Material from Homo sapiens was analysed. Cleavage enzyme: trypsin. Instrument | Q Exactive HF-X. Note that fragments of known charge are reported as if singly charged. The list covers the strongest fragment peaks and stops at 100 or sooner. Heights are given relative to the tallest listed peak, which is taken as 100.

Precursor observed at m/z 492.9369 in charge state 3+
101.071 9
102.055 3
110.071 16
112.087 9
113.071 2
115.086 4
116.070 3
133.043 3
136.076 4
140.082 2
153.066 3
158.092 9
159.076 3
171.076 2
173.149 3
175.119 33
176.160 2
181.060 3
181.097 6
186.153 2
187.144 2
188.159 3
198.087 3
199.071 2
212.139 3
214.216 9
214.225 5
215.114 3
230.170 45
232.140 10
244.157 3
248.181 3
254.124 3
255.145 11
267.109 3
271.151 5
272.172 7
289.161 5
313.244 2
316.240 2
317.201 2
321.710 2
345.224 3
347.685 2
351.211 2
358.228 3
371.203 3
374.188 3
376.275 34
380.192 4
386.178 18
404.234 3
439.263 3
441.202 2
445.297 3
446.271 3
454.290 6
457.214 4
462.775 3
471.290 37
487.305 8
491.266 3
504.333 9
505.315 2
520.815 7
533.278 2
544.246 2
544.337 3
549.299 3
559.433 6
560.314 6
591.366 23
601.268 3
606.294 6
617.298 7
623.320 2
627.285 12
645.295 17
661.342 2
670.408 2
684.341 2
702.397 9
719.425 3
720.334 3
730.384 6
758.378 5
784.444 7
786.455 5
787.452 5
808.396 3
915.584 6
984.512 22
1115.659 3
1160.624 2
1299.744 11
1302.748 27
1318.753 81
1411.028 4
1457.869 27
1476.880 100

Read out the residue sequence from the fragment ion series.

Precursor record: m/z 492.9369 | charge 3+ | neutral mass 1475.789 Da.

Start at 19.018 (water plus a proton) and follow the y series from the C-terminus:
y1 376.275: +357.257 = K(+229.16)
y2 504.333: +128.058 = Q
y3 591.366: +87.033 = S
y4 719.425: +128.059 = Q
Between the last y ion and the whole peptide (MH+): 757.37 = a gap, not read here

b series | from N-terminus | start H+ (1.007):
b2 271.151: +270.144 = tentatively N + R, order unknown
b3 386.178: +115.027 = D
b4 457.214: +71.036 = A
b5 544.246: +87.032 = S
b6 645.295: +101.049 = T
b7 758.378: +113.083 = L/I

Partial sequence: {270.144}DASTLQSQK[+229.1629]. I and L are not distinguished.

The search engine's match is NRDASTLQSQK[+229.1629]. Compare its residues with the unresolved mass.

270.144 Da is NR, whose residues add up to 270.144.
Its calculated mass is 1475.790 Da, and the precursor gives 1475.789.

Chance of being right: 99%
Fragment assignments: imm Q at 101.071; imm R-NH3 at 112.087; tag ion at 230.170; y2-NH3++ at 244.157; b2-NH3+ at 254.124; b2+ at 271.151; y4-H2O++ at 351.211; y1+ at 376.275; b3+ at 386.178; b4+ at 457.214; y2-NH3+ at 487.305; y2+ at 504.333; b5+ at 544.246; y3+ at 591.366; a6+ at 617.298; b6-H2O+ at 627.285; b6+ at 645.295; y4-NH3+ at 702.397; y4+ at 719.425; a7+ at 730.384; b7+ at 758.378